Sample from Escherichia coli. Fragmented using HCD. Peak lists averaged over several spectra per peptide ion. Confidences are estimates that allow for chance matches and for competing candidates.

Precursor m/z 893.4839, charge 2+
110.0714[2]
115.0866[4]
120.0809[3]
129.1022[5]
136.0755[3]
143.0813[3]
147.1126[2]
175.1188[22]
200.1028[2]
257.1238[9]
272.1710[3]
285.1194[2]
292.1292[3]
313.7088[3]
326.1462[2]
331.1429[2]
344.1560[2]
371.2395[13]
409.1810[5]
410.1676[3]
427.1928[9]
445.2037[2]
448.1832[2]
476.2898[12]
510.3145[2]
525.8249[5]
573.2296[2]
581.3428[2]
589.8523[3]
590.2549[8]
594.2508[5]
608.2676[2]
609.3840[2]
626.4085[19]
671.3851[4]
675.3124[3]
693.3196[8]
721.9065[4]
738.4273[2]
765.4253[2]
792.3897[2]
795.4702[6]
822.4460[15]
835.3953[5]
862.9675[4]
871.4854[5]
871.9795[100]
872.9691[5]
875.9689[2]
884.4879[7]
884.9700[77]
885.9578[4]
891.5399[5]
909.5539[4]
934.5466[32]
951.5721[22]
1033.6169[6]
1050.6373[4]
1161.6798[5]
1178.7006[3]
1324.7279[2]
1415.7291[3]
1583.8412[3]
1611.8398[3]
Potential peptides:
* [Carbamyl]-VGGSTYQVPVEVRPVR, probability 0.99
PTMs: carbamylation on the N-terminus | Elemental formula: C78H128N24O24 | Calculated monoisotopic mass: 1784.9533 Da | Bonds covered: 11 of 15
Peak assignments:
parent-17(2+) 884.9700
y8-17 934.5466
y1 175.1188
y8 951.5721
y5 626.4085
y15(2+) 822.4460
y3 371.2395
y8(2+) 476.2898
b5-18 427.1928
b3 257.1238
b6-18 590.2549
y9-17 1033.6169
b8 835.3953
y9(2+) 525.8249
y10-17 1161.6798
y11(2+) 671.3851
y9 1050.6373
y12(2+) 721.9065
a1 115.0866
imm(Y) 136.0755
b1 143.0813
b15 1611.8398
y10 1178.7006
a15 1583.8412
int. YQ 292.1292
b13 1415.7291
y10(2+) 589.8523
b2 200.1028
y13(2+) 765.4253
b4-18 326.1462
b4 344.1560
y4-17 510.3145
y6-17 738.4273
b6 608.2676
y5-17 609.3840
b5 445.2037
y10-17(2+) 581.3428
y11-17 1324.7279